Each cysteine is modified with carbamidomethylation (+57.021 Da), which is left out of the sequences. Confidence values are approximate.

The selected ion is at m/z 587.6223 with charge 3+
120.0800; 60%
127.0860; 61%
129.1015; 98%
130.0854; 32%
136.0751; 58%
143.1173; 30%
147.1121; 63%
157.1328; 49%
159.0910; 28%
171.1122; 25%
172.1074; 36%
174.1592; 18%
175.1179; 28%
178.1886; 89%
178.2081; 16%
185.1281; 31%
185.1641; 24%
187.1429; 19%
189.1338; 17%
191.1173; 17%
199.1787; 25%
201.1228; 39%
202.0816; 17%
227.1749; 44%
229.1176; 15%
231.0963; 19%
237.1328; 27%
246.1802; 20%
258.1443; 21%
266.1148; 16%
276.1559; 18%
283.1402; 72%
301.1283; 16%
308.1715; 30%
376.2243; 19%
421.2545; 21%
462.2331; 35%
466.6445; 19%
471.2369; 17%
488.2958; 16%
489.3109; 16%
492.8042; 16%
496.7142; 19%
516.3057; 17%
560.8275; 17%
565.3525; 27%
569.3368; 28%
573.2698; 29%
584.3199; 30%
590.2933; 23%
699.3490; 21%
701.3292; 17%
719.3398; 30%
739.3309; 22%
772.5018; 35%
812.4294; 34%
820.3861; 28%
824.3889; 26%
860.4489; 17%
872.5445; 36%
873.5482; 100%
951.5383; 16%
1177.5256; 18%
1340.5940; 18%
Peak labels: 129.1015 -> y1-18, 147.1121 -> y1, 136.0751 -> Y immonium, 157.1328 -> a2, 462.2331 -> y3, 812.4294 -> b7, 130.0854 -> y1-17, 185.1281 -> b2, 719.3398 -> y5, 584.3199 -> b5, 308.1715 -> internal AVH, 573.2698 -> y4-17, 820.3861 -> y6, 159.0910 -> W immonium, 824.3889 -> y13^2, 590.2933 -> y4, 739.3309 -> y11^2, 258.1443 -> y2-18, 421.2545 -> b4, 276.1559 -> y2, 1340.5940 -> y10, 1177.5256 -> y9, 701.3292 -> y5-18, 471.2369 -> b8^2
Likeliest peptide: IAVHYLDETEQWEK
Probability correct: 0.99
Formula: C80H117N19O26
Calculated mass: 1759.8417 Da
Intensity explained: 40%
From protein: Complement C3 (C3, P01024)
Residues: 1023-1036
Taxon: Homo sapiens
Termini: one end was not made by the enzyme

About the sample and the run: Derived from Homo sapiens. Digested with trypsin. Fragmented using HCD.